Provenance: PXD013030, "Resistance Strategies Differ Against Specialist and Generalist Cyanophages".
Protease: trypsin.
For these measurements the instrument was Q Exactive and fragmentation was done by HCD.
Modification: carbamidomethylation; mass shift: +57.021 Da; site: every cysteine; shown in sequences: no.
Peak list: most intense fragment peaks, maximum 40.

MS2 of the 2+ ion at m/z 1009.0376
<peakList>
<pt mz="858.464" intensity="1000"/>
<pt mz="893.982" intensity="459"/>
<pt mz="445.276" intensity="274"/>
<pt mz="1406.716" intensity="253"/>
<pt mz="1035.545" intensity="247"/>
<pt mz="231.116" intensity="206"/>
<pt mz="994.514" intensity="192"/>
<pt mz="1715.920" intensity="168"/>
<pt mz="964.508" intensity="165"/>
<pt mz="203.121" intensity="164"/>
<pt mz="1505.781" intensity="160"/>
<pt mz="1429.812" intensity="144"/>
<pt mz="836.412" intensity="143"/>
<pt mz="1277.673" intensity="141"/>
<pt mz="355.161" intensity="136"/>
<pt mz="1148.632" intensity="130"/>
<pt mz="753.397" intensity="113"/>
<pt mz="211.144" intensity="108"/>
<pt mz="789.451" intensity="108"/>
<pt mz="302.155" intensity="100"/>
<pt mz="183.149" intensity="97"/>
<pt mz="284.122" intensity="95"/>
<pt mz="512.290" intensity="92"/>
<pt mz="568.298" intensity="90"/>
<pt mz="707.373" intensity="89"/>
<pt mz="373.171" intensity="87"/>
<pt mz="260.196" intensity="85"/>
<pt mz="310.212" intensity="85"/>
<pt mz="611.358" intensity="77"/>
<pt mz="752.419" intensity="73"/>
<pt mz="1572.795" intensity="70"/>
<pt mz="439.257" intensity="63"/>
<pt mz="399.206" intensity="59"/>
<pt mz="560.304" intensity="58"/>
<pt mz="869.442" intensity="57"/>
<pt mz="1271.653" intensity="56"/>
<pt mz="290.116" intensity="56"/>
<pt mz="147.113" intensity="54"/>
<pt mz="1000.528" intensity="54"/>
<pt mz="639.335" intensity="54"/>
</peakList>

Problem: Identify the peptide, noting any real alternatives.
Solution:
#1 MVAPIVEEIAKEFDGQIK (99%)

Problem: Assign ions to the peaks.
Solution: 147.113 y1, 260.196 y2, 445.276 y4, 560.304 y5, 707.373 y6, 836.412 y7, 964.508 y8, 1035.545 y9, 1148.632 y10, 1277.673 y11, 639.335 y11++, 1406.716 y12, 1505.781 y13, 753.397 y13++, 1715.920 y15, 858.464 y15++, 893.982 y16++, 231.116 b2, 302.155 b3, 399.206 b4, 512.290 b5, 611.358 b6, 869.442 b8, 1572.795 b14, 203.121 a2, 1000.528 prec-NH3++, 183.149 internal-PI-CO, 211.144 internal-PI, 310.212 internal-PIV, 439.257 internal-PIVE, 568.298 internal-PIVEE

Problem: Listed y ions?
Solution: y1, y2, y4, y5, y6, y7, y8, y9, y10, y11, y12, y13, y15 and y16.

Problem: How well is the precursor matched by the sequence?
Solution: Calc. m/z 1009.0374, error +0.2 ppm.